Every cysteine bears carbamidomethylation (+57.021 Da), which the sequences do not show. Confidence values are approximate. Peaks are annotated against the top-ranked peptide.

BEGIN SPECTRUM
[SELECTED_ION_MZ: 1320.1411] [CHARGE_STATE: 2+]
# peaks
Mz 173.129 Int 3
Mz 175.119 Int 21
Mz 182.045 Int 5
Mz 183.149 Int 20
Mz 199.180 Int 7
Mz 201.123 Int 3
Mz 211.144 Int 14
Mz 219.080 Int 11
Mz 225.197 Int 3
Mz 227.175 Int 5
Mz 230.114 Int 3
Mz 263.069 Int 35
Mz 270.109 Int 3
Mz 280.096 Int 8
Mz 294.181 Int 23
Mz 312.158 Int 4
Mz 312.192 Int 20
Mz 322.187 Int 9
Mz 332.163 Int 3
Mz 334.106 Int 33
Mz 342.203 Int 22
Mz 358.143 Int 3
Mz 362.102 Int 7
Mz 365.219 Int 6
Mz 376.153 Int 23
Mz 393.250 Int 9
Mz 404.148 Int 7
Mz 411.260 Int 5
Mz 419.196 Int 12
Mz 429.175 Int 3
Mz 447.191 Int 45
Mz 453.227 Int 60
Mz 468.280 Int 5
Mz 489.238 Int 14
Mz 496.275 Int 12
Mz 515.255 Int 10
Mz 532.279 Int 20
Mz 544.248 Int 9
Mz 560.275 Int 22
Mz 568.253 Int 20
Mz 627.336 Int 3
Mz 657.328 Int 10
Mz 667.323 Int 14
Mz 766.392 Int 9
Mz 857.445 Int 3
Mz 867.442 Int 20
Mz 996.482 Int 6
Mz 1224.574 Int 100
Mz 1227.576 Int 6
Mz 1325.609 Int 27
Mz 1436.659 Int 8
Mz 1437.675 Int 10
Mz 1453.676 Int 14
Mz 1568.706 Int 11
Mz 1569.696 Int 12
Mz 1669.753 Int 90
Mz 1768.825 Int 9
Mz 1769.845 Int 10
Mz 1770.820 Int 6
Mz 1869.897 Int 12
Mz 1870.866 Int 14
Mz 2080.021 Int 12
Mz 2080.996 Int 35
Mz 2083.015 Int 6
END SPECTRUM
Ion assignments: TV-CO internal = 173.129, y1 = 175.119, PI-CO internal = 183.149, a2 = 199.180, TV internal = 201.123, PI internal = 211.144, M[Oxidation]A internal = 219.080, b2 = 227.175, QT internal = 230.114, DM[Oxidation] internal = 263.069, PIT-H2O internal = 294.181, PIT internal = 312.192, y2 = 322.187, DM[Oxidation]A internal = 334.106, b3 = 342.203, PME internal = 358.143, LDM[Oxidation] internal = 376.153, PITV internal = 411.260, LDM[Oxidation]A internal = 447.191, y3 = 453.227, b4 = 489.238, b5-CH4SO = 496.275, a5 = 532.279, b5 = 560.275, y4 = 568.253, PITVTD internal = 627.336, b6 = 657.328, y5 = 667.323, y6 = 766.392, y7 = 867.442, y8 = 996.482, y10 = 1224.574, y12-NH3 = 1436.659, y12-NH3+i = 1437.675, y12 = 1453.676, y13 = 1568.706, y13+i = 1569.696, y14 = 1669.753, y15 = 1768.825, y18 = 2080.021
Candidate: ILDM[Oxidation]APITVTDQTPMETVVDMFR
Estimated confidence: 99%
Modifications: oxidation on M4 | Molecular formula: C114H187N27O38S3 | Theoretical neutral mass: 2638.2692 Da | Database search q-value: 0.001 | Residues whose order the peaks leave open: I7-T8, Q12-T13, P14-M15

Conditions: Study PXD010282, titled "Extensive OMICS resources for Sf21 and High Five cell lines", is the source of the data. Organisms in this study: Spodoptera frugiperda and Trichoplusia ni. Sample conditions: strain: Sf21; material: cells; extract: tryptic peptides, high pH reversed-phase prefractionated; method: MaxQuant Andromeda peak list, HCD FTMS. Proteolysis was carried out with trypsin. Peaks come from MaxQuant's processed lists, in which most multiply charged fragments are given as 1+.